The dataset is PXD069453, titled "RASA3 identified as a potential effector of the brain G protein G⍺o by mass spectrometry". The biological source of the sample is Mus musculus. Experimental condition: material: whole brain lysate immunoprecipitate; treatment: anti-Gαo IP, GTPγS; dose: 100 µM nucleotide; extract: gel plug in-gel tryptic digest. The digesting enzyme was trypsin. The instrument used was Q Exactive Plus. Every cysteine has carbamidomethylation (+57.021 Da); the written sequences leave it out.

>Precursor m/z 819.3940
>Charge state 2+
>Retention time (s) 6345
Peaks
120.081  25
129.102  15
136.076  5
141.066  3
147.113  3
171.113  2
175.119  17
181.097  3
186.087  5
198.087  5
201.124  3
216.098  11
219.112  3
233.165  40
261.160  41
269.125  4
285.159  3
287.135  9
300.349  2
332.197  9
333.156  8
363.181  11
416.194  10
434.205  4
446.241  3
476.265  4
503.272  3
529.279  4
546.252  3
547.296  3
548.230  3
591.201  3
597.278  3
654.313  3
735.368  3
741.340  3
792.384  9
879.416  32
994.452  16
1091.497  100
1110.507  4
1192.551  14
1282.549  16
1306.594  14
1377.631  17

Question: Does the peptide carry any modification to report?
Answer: No, none.

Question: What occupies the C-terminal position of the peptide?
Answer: The residue is arginine (R).

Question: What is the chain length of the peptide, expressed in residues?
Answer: Number of residues: 15.

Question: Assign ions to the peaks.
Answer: 175.12 [y1 +R]; 363.18 [y3 +GM]; 476.27 [y4 +L]; 735.37 [y6 +CV]; 792.38 [y7 +G]; 879.42 [y8 +S]; 994.45 [y9 +D]; 1091.50 [y10 +P]; 546.25 [y10++]; 1192.55 [y11 +T]; 1306.59 [y12 +N]; 1377.63 [y13 +A]; 261.16 [b2 +IF]; 332.20 [b3 +A]; 446.24 [b4 +N]; 529.28 [b5-H2O]; 233.17 [a2]; 171.11 [int(LG)]; 186.09 [int(AN)]; 198.09 [int(NT-H2O)]; 216.10 [int(NT)]; 219.11 [int(FA)]; 269.13 [int(ANT-H2O)]; 287.14 [int(ANT)]; 333.16 [int(FAN)]; 434.21 [int(FANT)]; 120.08 [Imm-F]

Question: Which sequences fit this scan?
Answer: IFANTPDSGCVLGMR (prob. 99%)

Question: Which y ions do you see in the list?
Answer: y1, y3, y4, y6, y7, y8, y9, y10, y11, y12 and y13.